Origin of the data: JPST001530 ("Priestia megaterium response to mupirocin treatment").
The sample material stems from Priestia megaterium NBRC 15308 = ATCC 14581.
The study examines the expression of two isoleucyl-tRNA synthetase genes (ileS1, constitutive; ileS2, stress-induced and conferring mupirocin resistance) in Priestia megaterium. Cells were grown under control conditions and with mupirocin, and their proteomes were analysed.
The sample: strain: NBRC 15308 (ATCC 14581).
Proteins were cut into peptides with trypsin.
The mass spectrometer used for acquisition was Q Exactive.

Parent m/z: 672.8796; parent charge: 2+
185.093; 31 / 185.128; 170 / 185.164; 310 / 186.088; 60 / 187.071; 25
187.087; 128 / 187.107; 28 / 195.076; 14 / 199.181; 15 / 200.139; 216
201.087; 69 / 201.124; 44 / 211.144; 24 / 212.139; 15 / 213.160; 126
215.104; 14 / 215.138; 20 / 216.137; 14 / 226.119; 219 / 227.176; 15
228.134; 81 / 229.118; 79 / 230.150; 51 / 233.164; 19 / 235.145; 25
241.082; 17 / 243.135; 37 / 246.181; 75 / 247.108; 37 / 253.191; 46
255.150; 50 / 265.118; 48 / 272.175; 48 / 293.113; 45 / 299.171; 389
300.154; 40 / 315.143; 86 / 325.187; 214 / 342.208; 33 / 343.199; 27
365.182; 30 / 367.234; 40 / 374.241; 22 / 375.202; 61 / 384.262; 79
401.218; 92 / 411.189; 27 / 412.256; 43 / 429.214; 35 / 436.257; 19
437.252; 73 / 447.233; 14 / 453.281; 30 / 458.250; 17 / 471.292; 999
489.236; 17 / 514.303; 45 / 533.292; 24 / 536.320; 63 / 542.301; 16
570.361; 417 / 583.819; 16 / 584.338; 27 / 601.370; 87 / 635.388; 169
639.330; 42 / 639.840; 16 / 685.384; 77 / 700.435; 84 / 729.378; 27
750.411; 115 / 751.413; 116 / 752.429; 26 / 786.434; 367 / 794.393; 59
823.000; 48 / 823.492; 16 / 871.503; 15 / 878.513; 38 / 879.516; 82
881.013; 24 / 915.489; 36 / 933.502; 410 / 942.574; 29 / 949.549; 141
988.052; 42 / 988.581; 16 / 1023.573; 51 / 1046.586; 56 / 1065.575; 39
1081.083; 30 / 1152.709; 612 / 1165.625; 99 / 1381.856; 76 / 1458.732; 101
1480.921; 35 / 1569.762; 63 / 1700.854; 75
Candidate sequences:
1. LANLFTDVPQVK (99%)
Matched intensity: 41% | Bonds covered: 9 of 11 | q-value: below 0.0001 | From protein: Bacterial ABC transporter EcsB family protein (BG04_2883, A0A0B6AKP1) | Precursor neutral mass: 1343.745 Da
Peaks accounted for: [(246.181, "y2"), (374.241, "y3"), (471.292, "y4"), (570.361, "y5"), (685.384, "y6"), (343.199, "y6++"), (786.434, "y7"), (933.502, "y8"), (1046.586, "y9"), (185.128, "b2"), (299.171, "b3"), (412.256, "b4"), (453.281, "y4-H2O"), (915.489, "y8-H2O"), (458.250, "y8-H2O++"), (542.301, "b5-NH3"), (384.262, "a4"), (325.187, "int VPQ"), (375.202, "int NLF")]